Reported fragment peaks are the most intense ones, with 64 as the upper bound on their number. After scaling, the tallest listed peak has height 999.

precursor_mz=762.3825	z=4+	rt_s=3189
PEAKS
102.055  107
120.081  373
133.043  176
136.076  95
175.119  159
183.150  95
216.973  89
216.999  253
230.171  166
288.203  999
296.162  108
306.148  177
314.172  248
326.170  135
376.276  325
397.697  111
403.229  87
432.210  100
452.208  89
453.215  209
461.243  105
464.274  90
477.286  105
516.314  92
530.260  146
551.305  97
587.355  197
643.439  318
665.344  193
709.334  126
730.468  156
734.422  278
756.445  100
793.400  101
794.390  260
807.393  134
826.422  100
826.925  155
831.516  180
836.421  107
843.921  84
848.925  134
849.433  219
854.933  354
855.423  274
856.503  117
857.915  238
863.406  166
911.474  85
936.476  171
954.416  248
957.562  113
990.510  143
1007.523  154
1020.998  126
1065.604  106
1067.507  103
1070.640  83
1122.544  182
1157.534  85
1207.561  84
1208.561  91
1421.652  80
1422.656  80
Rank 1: (tmt)-SFSNEC(cam)LGTIGPVTPLDASDFALDIR and a sodium ion in place of a proton (+21.982 Da), position not fixed by the fragments - strong
Taxon: Rattus norvegicus
Observed mass: 3045.501 Da
Assignments: 175.119 y1, 288.203 y2, 403.229 y3, 516.314 y4, 587.355 y5, 734.422 y6, 936.476 y8, 1007.523 y9, 826.422 y15^2, 854.933 y16^2, 911.474 y17^2, 990.510 y19^2, 464.274 b2, 551.305 b3, 665.344 b4, 794.390 b5, 954.416 b6, 1067.507 b7, 1207.561 b9-18, 1208.561 b9-17, 102.055 imm(E), 120.081 imm(F), 133.043 imm(C(cam)), 230.171 intact tag, 826.925 y15^2 isotope

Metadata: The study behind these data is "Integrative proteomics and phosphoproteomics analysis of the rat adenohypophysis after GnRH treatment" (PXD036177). The biological material was derived from Rattus norvegicus. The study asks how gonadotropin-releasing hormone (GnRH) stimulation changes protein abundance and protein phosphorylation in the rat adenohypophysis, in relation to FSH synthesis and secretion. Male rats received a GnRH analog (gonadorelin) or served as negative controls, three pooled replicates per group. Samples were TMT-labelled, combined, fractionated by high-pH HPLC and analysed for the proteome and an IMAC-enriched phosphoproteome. Recorded for this sample: material: adenohypophysis; multiplexed conditions: negative control and GnRH (gonadorelin) treated. Peptides were produced with trypsin as the protease. Fragmentation by HCD; spectra measured on Q Exactive HF.